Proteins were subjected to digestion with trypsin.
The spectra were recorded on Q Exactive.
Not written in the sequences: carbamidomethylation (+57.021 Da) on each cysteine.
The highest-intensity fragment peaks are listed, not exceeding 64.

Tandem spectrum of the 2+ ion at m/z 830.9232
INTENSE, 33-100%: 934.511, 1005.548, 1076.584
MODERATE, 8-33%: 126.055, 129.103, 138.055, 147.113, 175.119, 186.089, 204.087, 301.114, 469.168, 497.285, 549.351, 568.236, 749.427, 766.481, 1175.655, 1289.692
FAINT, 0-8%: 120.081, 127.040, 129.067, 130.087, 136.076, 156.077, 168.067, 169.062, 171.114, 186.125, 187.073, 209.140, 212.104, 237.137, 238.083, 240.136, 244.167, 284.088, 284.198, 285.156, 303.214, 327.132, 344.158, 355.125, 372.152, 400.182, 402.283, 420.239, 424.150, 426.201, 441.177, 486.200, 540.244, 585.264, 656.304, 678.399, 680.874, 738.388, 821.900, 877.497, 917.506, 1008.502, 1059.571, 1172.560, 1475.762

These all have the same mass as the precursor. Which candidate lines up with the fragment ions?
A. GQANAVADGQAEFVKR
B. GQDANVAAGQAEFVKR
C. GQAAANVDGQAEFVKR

Answer B: GQDANVAAGQAEFVKR. Matched b and y ions per candidate: 11 for A, 21 for B and 11 for C.

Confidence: 99%
Marked peaks: imm(F) at 120.081, internal-AG at 129.067, b2-NH3 at 169.062, internal-VA at 171.114, y1 at 175.119, b2 at 186.089, internal-DA at 187.073, b3-NH3 at 284.088, internal-ANV at 285.156, b3 at 301.114, y2 at 303.214, a4 at 344.158, b4-NH3 at 355.125, b4 at 372.152, internal-DANV at 400.182, y3 at 402.283, b5-NH3 at 469.168, b5 at 486.200, y4 at 549.351, b6-NH3 at 568.236, b6 at 585.264, b7 at 656.304, y5 at 678.399, y13++ at 680.874, y14++ at 738.388, y6 at 749.427, y7 at 877.497, y8 at 934.511, y9 at 1005.548, y10 at 1076.584, y11 at 1175.655, y12 at 1289.692, y14 at 1475.762